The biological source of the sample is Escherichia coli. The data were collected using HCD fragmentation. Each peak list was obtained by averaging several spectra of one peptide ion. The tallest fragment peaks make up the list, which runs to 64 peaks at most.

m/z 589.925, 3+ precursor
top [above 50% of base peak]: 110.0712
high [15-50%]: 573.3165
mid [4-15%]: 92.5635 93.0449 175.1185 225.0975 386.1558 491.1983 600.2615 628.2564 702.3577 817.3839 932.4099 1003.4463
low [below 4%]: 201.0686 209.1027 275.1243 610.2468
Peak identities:
- immonium H, 110.0712
- y5, 573.3165
- b2, 225.0975
- y9, 1003.4463
- y1, 175.1185
- y6, 702.3577
- y8, 932.4099
- y7, 817.3839
- b5, 628.2564
- a5, 600.2615
- b4, 491.1983
- b5-18, 610.2468
- internal-HA, 209.1027
- internal-PC, 201.0686
- internal-HH, 275.1243
Peptide: HSHEHHADDEPCVVR
Estimated confidence: 0.99
Could also be: none close
Mods: none | Formula: C72H106N26O25S | Cleavages seen: 9 of 14 | Source protein: Glutamate--tRNA ligase (gltX, P04805) | Position in protein: 127-141 | Taxon: Escherichia coli